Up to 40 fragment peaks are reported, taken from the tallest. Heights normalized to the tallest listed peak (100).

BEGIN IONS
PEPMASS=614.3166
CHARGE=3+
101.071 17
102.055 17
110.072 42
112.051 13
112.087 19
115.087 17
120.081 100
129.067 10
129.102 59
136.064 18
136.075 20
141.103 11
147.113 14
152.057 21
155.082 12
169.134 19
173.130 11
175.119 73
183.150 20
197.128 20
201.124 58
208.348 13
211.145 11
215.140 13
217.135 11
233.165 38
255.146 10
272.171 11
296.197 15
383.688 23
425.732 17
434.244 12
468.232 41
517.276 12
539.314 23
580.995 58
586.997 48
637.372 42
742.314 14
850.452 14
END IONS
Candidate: DIQAS(ph)PGVHINEIIVR
Certainty: 50%
Peaks accounted for: y1 (175.119); a2 (201.124); imm H (110.072); imm R-NH3 (112.087); imm E (102.055); imm Q (101.071)

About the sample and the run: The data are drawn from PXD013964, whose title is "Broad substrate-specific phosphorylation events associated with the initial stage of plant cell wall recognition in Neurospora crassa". Organism(s): Neurospora crassa. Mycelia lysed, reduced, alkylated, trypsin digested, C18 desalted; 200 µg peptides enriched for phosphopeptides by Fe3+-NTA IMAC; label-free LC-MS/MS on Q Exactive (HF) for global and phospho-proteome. Sample conditions: strain: FGSC 2489; genotype: wild type; medium: Vogel's salts, pre-grown on 2% sucrose; treatment: D-galacturonic acid + L-rhamnose; dose: 1 mM each; time: 2 minute; extract: IMAC phosphopeptide enrichment. Digestion protease: trypsin.